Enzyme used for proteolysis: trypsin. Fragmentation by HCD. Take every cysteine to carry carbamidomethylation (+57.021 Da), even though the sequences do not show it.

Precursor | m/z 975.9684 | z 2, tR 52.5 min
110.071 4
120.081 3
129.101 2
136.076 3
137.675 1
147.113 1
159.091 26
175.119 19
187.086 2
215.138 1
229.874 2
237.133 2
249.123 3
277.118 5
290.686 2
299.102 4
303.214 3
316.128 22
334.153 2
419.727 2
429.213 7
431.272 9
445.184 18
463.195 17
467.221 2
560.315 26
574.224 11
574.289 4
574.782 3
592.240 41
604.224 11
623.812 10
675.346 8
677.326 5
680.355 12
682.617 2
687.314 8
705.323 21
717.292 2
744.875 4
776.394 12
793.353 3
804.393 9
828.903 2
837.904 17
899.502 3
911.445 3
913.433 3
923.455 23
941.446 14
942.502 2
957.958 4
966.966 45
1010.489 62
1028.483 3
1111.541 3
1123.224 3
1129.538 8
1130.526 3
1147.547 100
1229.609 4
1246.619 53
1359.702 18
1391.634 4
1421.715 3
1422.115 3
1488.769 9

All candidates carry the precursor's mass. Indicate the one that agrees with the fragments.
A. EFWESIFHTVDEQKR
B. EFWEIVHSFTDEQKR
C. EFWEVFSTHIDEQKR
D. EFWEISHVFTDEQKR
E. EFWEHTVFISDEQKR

B, EFWEIVHSFTDEQKR. b and y ions matched in the spectrum: 15 for A, 23 for B, 15 for C, 21 for D and 15 for E.

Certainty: almost certain
Fragment ions: 175.119 = y1, 303.214 = y2, 431.272 = y3, 560.315 = y4, 675.346 = y5, 776.394 = y6, 923.455 = y7, 1010.489 = y8, 1147.547 = y9, 1246.619 = y10, 623.812 = y10^2, 1359.702 = y11, 680.355 = y11^2, 744.875 = y12^2, 911.445 = y14^2, 277.118 = b2, 463.195 = b3, 592.240 = b4, 705.323 = b5, 804.393 = b6, 941.446 = b7, 1028.483 = b8, 1391.634 = b11, 1129.538 = y9-H2O, 1130.526 = y9-NH3, 828.903 = y13-H2O^2, 445.184 = b3-H2O, 574.224 = b4-H2O, 687.314 = b5-H2O, 249.123 = a2, 677.326 = a5, 966.966 = precursor-H2O^2, 237.133 = int VH, 316.128 = int WE, 334.153 = int FW, 429.213 = int WEI, 110.071 = imm. H, 120.081 = imm. F, 159.091 = imm. W